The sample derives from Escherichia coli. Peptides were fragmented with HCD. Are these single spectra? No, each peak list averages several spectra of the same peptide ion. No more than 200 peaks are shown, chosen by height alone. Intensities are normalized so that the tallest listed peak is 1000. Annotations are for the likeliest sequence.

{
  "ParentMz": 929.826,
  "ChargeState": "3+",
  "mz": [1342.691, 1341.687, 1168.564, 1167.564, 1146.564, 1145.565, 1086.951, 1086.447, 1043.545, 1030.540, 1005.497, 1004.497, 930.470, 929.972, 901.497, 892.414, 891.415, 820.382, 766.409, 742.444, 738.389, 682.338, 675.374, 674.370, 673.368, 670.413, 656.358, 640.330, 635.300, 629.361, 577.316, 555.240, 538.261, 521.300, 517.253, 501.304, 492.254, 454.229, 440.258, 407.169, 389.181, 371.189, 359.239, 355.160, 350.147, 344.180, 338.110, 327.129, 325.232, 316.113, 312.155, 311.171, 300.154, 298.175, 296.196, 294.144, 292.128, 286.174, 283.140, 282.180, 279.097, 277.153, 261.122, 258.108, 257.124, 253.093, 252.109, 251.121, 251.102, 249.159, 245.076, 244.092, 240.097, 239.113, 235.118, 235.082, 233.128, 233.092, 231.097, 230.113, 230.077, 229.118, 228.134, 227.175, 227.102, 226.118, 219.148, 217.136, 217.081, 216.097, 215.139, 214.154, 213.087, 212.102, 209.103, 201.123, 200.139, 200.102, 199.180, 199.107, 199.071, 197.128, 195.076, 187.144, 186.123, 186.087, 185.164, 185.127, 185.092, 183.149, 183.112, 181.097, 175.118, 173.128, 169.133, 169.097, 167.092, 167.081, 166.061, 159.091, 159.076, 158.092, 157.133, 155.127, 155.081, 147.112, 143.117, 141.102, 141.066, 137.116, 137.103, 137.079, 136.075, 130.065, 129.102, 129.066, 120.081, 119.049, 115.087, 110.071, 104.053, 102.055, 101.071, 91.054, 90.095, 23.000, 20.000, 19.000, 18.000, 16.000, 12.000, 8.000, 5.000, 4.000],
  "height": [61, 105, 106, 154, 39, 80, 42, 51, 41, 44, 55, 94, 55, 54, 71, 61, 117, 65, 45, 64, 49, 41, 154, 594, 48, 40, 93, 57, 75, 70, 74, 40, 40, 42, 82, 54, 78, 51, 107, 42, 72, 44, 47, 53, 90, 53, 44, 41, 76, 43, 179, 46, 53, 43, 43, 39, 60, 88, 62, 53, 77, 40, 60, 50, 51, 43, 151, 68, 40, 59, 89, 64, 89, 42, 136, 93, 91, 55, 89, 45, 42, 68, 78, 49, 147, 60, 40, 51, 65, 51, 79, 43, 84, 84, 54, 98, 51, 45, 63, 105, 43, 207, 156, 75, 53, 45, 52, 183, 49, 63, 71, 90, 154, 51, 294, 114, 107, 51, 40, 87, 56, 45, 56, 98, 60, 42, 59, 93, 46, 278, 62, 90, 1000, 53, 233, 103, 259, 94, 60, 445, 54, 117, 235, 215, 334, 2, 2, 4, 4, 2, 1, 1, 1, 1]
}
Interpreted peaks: 155.127 = y1+, 325.232 = y3+, 440.258 = y4+, 577.316 = y5+, 674.370 = y6+, 901.497 = y9+, 1030.540 = y10+, 1145.565 = y11+, 1341.687 = y13+, 252.109 = b2+, 501.304 = b4+, 629.361 = b5+, 742.444 = b6+, 521.300 = b9++, 137.116 = y1-H2O+, 656.358 = y6-H2O+, 235.082 = b2-NH3+, 371.189 = b3-NH3+, 228.134 = internal GGI, 244.092 = internal EGG, 300.154 = internal LAD, 312.155 = internal PVD, 316.113 = internal ADE, 350.147 = internal PHD, 407.169 = internal PHDG, 555.240 = internal PVDEGG, 101.071 = immonium Q, 102.055 = immonium E, 110.071 = immonium H, 136.075 = immonium Y, 137.079 = immonium Y M+1, 675.374 = y6+ M+1, 1146.564 = y11+ M+1, 1342.691 = y13+ M+1
Peptide: NHK[Label:13C(6)15N(2)]LQILADEYLPVDEGGIPHDGLK[Label:13C(6)15N(2)]
Certainty: 99%
Chemical formula: C112[13C]12H195N29[15N]4O39
Calculated monoisotopic mass: 2786.4574 Da
Bond coverage: 14 of 24
Order not fixed by the main ion series: N1-H2, K3-L4, L7-D9, E10-L12, P13-V14, G17-I19, G23-L24